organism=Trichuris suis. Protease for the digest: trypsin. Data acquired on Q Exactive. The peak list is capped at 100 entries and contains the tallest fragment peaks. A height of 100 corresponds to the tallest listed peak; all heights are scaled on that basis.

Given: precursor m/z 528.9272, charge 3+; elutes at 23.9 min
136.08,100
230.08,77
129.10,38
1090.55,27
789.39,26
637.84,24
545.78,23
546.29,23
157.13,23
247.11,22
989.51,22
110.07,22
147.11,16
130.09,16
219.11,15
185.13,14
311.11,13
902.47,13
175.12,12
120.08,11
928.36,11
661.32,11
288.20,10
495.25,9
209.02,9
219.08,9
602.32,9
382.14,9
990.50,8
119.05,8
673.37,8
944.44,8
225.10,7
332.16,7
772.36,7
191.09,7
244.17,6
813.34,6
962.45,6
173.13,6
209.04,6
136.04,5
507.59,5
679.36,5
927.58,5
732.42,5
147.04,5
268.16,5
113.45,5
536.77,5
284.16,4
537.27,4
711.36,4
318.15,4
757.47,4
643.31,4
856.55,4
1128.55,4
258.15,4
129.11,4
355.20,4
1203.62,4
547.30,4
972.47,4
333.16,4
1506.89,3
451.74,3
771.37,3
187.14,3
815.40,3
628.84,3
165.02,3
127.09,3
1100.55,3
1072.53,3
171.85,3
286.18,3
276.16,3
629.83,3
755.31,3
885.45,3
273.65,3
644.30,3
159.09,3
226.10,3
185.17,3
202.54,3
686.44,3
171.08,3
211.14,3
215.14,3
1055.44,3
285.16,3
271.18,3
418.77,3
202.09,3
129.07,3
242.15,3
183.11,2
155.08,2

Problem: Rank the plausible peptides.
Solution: YM[Oxidation]ALTSLQDRNEK
Match probability: 0.99
Other contenders: none found

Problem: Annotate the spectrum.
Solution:
129.10	y1-H2O
129.11	imm. R
130.09	y1-NH3
136.08	imm. Y
147.11	y1
157.13	AL-CO internal
185.13	AL internal
187.14	LT-CO internal
191.09	M[Oxidation]A-CO internal
215.14	LT internal
219.08	M[Oxidation]A internal
242.15	LQ internal
247.11	b2-CH4SO
258.15	y2-H2O
268.16	ALT-H2O internal
273.65	y4++
276.16	y2
286.18	ALT internal
311.11	b2
318.15	b3-CH4SO
332.16	M[Oxidation]AL internal
382.14	b3
451.74	y7++
495.25	y8++
507.59	p-CH4SO+++
536.77	y9-H2O++
537.27	y9-NH3++
545.78	y9++
546.29	y4
602.32	y10++
628.84	y11-H2O++
637.84	y11++
643.31	y5-H2O
644.30	y5-NH3
661.32	y5
679.36	y12-CH4SO++
711.36	y12++
771.37	y6-H2O
772.36	y6-NH3
789.39	y6
885.45	y7-NH3
902.47	y7
972.47	y8-NH3
989.51	y8
1072.53	y9-H2O
1090.55	y9
1203.62	y10

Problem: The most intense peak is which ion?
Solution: The signal at m/z 136.08 is annotated imm. Y: the immonium ion of tyrosine.

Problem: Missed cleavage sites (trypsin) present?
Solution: No cut occurred after R10, so the count is 1.

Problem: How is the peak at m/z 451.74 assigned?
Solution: For m/z 451.74, the assignment is y7++: the last 7 residues (LQDRNEK), charge 2+.